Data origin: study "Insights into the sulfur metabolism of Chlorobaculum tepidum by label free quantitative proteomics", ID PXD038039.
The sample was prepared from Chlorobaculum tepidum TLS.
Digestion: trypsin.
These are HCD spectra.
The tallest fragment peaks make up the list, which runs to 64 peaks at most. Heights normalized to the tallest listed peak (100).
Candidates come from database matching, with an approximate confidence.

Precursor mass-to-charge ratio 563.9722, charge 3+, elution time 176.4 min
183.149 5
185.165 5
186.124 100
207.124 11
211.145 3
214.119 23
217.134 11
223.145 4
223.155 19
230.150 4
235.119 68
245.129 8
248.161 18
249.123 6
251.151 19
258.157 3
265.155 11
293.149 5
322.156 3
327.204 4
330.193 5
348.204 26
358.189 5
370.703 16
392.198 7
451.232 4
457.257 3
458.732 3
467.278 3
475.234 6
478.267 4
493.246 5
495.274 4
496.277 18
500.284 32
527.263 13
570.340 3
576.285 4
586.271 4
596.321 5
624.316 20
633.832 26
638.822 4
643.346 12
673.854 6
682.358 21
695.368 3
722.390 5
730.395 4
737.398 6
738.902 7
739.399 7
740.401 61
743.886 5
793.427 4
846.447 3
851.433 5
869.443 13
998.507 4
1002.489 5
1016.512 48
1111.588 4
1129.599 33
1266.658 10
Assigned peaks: 248.16 = y2 +TK, 496.28 = y4 +FT, 643.35 = y5 +F, 740.40 = y6 +P, 370.70 = y6++, 869.44 = y7 +E, 1016.51 = y8 +F, 1129.60 = y9 +I, 1266.66 = y10 +H, 633.83 = y10++, 682.36 = y11++ +P, 738.90 = y12++ +L, 214.12 = b2 +NV, 327.20 = b3 +L, 230.15 = y2-H2O, 478.27 = y4-H2O, 722.39 = y6-H2O, 851.43 = y7-H2O, 998.51 = y8-H2O, 1111.59 = y9-H2O, 186.12 = a2, 183.15 = int LP-CO, 207.12 = int PH-CO, 211.15 = int LP, 217.13 = int PF-CO, 223.16 = int HI-CO, 235.12 = int PH, 245.13 = int PF, 249.12 = int FT, 251.15 = int HI, 348.20 = int LPH, 392.20 = int PFF, 493.25 = int PFFT, 495.27 = int PHIF, 527.26 = int HIFE, 624.32 = int PHIFE, 739.40 = y12++ iso1
Possible peptides:
  NVLPHIFEPFFTTK [99%]
Precursor mass error: +1.3 ppm; From protein: histidine kinase (CT0531, Q8KF01); Residues: 499-512; Observed mass: 1688.895 Da; Order not shown by the fragments: N1-V2, F11-T12, T13-K14